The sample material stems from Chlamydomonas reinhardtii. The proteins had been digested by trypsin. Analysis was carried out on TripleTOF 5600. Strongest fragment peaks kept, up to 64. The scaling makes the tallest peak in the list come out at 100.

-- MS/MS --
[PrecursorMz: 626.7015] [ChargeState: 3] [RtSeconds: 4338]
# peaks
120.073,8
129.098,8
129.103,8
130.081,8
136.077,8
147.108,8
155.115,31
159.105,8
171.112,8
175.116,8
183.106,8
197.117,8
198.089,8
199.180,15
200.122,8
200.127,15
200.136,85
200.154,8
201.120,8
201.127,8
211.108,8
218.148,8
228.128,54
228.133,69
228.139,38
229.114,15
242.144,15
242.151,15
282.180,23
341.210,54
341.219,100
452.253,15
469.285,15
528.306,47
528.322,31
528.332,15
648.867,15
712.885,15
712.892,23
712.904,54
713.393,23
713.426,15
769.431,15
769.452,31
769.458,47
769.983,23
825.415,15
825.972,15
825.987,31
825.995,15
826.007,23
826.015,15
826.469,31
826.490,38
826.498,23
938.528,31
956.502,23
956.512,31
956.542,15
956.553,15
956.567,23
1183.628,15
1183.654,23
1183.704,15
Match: NLLIGAINIENGKPNAVK
Assignment confidence: probable
Close rivals: none
Chemical formula: C83H144N24O25; Calculated mass: 1877.0734 Da; Precursor mass error: +4.9 ppm; Share of listed intensity explained: 34%; Measured neutral mass: 1877.083 Da; Peptide ends: one end was not made by the enzyme; Stretches of unproven order: N1-L2, G5-A6, N8-I9, E10-N11, G12-K13, P14-K18
Interpreted peaks: 129.103 [y1-H2O], 200.136 [a2], 211.108 [b2-NH3], 228.133 [b2], 341.219 [b3], 528.306 [y5], 648.867 [y12 2+], 712.892 [y14 2+], 713.393 [y14 2+ 13C], 713.426 [y7], 769.431 [y15 2+], 825.987 [y16 2+], 956.512 [y9], 1183.654 [y11]